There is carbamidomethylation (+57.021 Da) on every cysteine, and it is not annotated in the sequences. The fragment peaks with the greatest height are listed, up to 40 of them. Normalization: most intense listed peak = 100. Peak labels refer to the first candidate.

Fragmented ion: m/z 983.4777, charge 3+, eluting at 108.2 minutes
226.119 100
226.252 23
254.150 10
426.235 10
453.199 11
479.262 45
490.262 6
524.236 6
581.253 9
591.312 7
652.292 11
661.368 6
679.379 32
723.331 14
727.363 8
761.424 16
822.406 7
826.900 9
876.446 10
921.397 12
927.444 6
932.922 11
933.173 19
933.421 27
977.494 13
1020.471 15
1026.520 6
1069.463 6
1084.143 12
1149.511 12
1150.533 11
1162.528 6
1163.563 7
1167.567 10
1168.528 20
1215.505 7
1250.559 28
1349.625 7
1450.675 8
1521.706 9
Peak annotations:
ion	m/z
b7	727.363
y7	921.397
b9	927.444
y8	1020.471
b10	1026.520
y9	1149.511
y10	1250.559
y11	1349.625
y12	1450.675
y13	1521.706
Peptide call: EALEANVAEVTSNVATVTEVCNELEEK (prob. 0.90)
Modifications: only the fixed ones
Calculated monoisotopic mass: 2947.3968 Da
Share of listed intensity explained: 19%
Bonds covered: 10 of 26
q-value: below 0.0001
Residues whose order the peaks leave open: E1-V7, A8-E9, T11-V14, C21-K27

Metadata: Biological source: Arabidopsis thaliana. Experimental condition: strain: Col-0; genotype: wild type; material: shoot; treatment: abscisic acid (ABA); dose: 50 µM; time: 90 min; extract: phosphopeptide enrichment (HAMMOC). The enzyme used for digestion was trypsin. MS/MS on Q Exactive, fragmentation by HCD.